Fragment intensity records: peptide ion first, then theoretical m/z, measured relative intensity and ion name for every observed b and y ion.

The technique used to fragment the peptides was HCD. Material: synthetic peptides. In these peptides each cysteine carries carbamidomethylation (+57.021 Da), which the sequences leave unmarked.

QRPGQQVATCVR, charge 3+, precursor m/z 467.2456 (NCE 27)
175.12 5 y1
268.14 12 y4++
274.19 2 y2
284.15 8 b5++
285.17 13 b2
303.66 3 y5++
348.18 30 b6++
397.72 18 b7++
433.24 5 b8++
434.22 11 y3
439.24 5 b4
535.27 36 y4
558.28 8 y10++
567.30 21 b5
606.30 100 y5
636.34 2 y11++
695.36 28 b6
705.37 26 y6
794.43 4 b7
833.43 5 y7
865.46 1 b8

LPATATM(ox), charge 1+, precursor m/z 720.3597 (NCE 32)
166.05 38 y1
211.14 49 b2
267.10 100 y2
282.18 33 b3
338.14 21 y3
383.23 66 b4
439.19 44 y4
454.27 60 b5
555.31 26 b6
607.28 85 y6

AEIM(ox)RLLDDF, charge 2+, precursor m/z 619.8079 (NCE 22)
166.09 52 y1
201.09 48 b2
281.11 63 y2
314.17 13 b3
365.70 7 b6++
396.14 44 y3
422.24 13 b7++
461.21 10 b4
479.75 20 b8++
509.22 20 y4
519.77 70 y8++
537.27 100 b9++
584.29 5 y9++
617.31 13 b5
622.31 7 y5
730.39 32 b6
778.41 15 y6
843.48 74 b7
925.44 24 y7
958.50 38 b8
1038.53 27 y8
1073.53 26 b9

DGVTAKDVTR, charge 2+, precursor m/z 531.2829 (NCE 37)
173.06 15 b2
175.12 17 y1
272.12 22 b3
276.17 6 y2
309.68 14 y5++
345.20 11 y6++
373.17 13 b4
375.24 36 y3
395.72 55 y7++
444.21 2 b5
445.26 10 y8++
473.77 24 y9++
490.26 48 y4
572.30 1 b6
618.36 54 y5
687.33 4 b7
689.39 62 y6
790.44 100 y7
889.51 3 y8

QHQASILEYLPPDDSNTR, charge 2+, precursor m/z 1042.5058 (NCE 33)
175.12 10 y1
266.12 15 b2
394.18 13 b3
477.24 21 y4
592.27 15 y5
804.35 8 y7
901.40 100 y8
1014.49 21 y9
1070.53 10 b9
1177.55 18 y10
1183.61 5 b10
1306.59 13 y11
1419.68 13 y12

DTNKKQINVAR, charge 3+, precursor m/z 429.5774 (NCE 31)
175.12 13 y1
217.08 21 b2
230.11 5 b4++
246.16 32 y2
286.68 3 y5++
294.16 5 b5++
345.22 45 y3
358.19 8 b6++
414.76 18 y7++
459.27 100 y4
471.75 5 b8++
478.80 28 y8++
535.83 61 y9++
572.35 40 y5
586.35 12 y10++
587.31 11 b5
700.41 29 y6
715.37 10 b6
828.51 18 y7

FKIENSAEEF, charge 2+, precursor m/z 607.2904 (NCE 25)
166.09 100 y1
276.17 17 b2
295.13 17 y2
360.19 2 b6++
389.25 7 b3
395.71 2 b7++
424.17 6 y3
460.23 11 b8++
495.21 3 y4
518.30 13 b4
524.75 16 b9++
582.24 3 y5
632.34 9 b5
696.28 5 y6
719.37 10 b6
790.41 28 b7
825.33 2 y7
919.45 83 b8
938.41 5 y8
1048.49 88 b9
1066.51 3 y9

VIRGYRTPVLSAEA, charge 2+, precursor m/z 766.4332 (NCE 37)
213.16 39 b2
219.10 39 y2
290.13 31 y3
369.26 47 b3
423.75 14 b7++
521.81 18 b9++
578.35 33 b10++
589.35 16 b5
621.87 51 b11++
657.39 33 b12++
660.36 31 y12++
686.37 33 y7
716.90 18 y13++
721.91 100 b13++
745.45 16 b6
1163.61 71 y11

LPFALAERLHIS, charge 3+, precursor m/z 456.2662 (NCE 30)
106.05 18 y1
110.07 52 H immonium
211.14 18 b2
219.13 30 y2
356.19 7 y3
413.23 14 y7++
429.25 16 b4
449.76 14 b8++
469.77 80 y8++
505.29 82 y9++
506.30 7 b9++
574.83 30 b10++
578.83 100 y10++
627.35 82 y11++
754.42 14 y6
825.46 43 y7
898.51 30 b8
938.54 61 y8
1009.58 32 y9
1011.60 16 b9